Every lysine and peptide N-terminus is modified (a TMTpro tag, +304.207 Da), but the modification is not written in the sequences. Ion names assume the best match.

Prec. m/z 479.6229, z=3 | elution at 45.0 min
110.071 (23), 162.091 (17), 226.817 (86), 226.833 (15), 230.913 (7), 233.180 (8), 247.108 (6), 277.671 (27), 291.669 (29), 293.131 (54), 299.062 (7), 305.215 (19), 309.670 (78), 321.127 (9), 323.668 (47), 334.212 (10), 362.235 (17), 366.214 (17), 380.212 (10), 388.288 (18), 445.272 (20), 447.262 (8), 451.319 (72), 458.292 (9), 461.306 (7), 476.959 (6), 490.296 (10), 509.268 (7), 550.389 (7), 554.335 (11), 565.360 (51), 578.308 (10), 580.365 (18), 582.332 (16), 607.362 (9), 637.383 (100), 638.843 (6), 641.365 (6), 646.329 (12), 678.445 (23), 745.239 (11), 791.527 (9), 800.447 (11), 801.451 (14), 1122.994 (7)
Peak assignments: 451.319 is y1+ | 565.360 is y2+ | 678.445 is y3+ | 791.527 is y4+ | 509.268 is b2+ | 646.329 is b3+ | 323.668 is b3++ | 380.212 is b4++ | 445.272 is b2-CH4SO+ | 582.332 is b3-CH4SO+ | 458.292 is p-CH4SO+++ | 110.071 is imm. H | 305.215 is cleaved tag
Interpretation: M(ox)GHLLNK (confident, 98%)
Mods: oxidation on M1
Elemental formula: C51[13C]14H111N13[15N]4O16S
Calculated monoisotopic mass: 1435.8467 Da
Precursor mass error: +0.2 ppm
Matched intensity: 33%
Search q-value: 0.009
Order taken from the database: M1-G2

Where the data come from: Protease: trypsin. Which instrument? Orbitrap Fusion Lumos.